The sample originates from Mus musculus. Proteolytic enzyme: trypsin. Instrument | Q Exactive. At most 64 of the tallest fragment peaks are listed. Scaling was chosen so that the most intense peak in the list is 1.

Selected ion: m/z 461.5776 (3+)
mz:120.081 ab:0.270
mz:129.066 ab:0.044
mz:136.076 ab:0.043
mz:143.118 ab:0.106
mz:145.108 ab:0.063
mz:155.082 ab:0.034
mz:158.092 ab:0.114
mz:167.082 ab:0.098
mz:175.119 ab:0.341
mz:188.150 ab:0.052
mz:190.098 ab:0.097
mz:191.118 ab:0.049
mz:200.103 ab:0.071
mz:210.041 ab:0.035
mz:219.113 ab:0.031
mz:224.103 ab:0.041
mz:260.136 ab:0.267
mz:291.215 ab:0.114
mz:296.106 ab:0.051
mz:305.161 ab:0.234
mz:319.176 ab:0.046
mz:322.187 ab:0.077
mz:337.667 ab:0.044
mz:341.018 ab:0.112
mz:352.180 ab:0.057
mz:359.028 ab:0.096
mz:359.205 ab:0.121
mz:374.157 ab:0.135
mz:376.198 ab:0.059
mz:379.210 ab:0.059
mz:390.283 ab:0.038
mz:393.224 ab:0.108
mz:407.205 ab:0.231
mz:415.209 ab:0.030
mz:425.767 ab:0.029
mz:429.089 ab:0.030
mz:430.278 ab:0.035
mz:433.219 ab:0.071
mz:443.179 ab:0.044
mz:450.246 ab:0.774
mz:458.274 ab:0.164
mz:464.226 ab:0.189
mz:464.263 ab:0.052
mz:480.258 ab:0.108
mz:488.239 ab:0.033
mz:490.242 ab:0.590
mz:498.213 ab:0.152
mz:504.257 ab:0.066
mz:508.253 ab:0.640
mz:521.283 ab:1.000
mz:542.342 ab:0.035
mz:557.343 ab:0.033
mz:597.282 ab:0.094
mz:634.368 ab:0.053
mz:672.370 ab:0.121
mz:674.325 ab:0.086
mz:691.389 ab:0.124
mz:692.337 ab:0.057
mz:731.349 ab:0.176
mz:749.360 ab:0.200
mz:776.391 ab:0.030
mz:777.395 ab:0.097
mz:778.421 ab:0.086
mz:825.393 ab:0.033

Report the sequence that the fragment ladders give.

The uncharged mass of the precursor at m/z 461.5776 (3+) is 1381.711 Da.

y ladder (C-terminus first), start = water + proton (19.018):
y1 175.119: +156.101 = R
y2 322.187: +147.068 = F
y3 393.224: +71.037 = A
y4 450.246: +57.022 = G
y5 521.283: +71.037 = A
y6 634.368: +113.085 = L/I
y7 691.389: +57.021 = G
y8 778.421: +87.032 = S
Between the last y ion and the whole peptide (MH+): 604.30 = a gap of unknown composition

b ladder, read from the N-terminal end, beginning with a proton (1.007):
b1 260.136: +259.129 = D with the terminal +144.10
b2 407.205: +147.069 = F
b3 508.253: +101.048 = T
b5 692.337: +184.084 = a gap that fits P + S (order open)
b6 749.360: +57.023 = G

Between the cleavages of b 508.253 and y 778.421, by the precursor mass: 97.05 = P

Peptide match [iTRAQ4plex]-DFTPSGIAGAFR; calc. mass 1381.711 Da. The steps do not tell L from I, so the letters chosen there are not shown by the ladders.

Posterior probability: 99%
Ions assigned: y1 = 175.119; y2 = 322.187; y3 = 393.224; y4 = 450.246; y5 = 521.283; y6 = 634.368; y7 = 691.389; y8 = 778.421; b1 = 260.136; b2 = 407.205; b3 = 508.253; b5 = 692.337; b6 = 749.360; y1-NH3 = 158.092; y2-NH3 = 305.161; y3-NH3 = 376.198; y4-NH3 = 433.219; y5-NH3 = 504.257; b3-H2O = 490.242; b5-H2O = 674.325; b6-H2O = 731.349; a2 = 379.210; a3 = 480.258; int(AG) = 129.066; int(AF-CO) = 191.118; int(AGA) = 200.103; int(AF) = 219.113; immonium F = 120.081; tag ion = 145.108